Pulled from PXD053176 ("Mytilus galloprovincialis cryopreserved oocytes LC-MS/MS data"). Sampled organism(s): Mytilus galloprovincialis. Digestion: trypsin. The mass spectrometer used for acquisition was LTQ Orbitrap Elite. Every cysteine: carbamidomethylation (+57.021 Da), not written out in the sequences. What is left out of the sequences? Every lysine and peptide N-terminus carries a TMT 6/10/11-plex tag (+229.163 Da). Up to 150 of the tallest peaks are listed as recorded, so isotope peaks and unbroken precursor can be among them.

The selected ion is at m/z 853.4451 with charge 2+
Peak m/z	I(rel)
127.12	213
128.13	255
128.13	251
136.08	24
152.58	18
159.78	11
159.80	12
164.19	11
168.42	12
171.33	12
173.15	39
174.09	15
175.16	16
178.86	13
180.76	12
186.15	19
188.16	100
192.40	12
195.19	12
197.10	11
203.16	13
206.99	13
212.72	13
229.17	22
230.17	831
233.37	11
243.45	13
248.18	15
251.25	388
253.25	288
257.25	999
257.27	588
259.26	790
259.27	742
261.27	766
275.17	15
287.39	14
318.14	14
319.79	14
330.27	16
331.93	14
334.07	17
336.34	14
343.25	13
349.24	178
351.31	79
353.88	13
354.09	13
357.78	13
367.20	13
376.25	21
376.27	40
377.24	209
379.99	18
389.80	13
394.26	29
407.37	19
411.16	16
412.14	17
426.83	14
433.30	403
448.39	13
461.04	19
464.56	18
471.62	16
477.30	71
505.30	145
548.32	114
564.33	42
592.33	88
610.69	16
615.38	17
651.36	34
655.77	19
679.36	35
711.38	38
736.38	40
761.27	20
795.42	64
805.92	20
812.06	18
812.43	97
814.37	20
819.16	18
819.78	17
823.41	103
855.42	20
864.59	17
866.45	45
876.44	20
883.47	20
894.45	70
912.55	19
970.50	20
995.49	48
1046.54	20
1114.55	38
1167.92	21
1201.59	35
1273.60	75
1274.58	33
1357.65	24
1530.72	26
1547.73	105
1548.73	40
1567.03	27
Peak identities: y1+ = 376.27; y2+ = 433.30; y3+ = 548.32; y4+ = 711.38; y5+ = 812.43; y6+ = 883.47; y7+ = 970.50; y9+ = 1114.55; y10+ = 1201.59; b1+ = 377.24; b2+ = 505.30; b3+ = 592.33; b4+ = 679.36; b5+ = 736.38; b6+ = 823.41; b7+ = 894.45; b8+ = 995.49; b10+ = 1273.60; y6-NH3+ = 866.45; b7-H2O+ = 876.44; a1+ = 349.24; a2+ = 477.30; a3+ = 564.33; a4+ = 651.36; a6+ = 795.42; imm Y = 136.08; tag ion = 230.17; tag reporter = 127.12; tag reporter = 128.13; tag reporter = 128.13
First choice: FQSSGSATYN[+0.9840]GK (confidence 0.99)
PTMs: deamidation on N10; Molecular formula: C69[13C]8H118N16[15N]2O25; Calculated monoisotopic mass: 1704.8725 Da; Precursor mass error: +1.9 ppm; Share of listed intensity explained: 38%; Backbone bonds with an ion: 11 of 11; Neutral mass: 1704.876 Da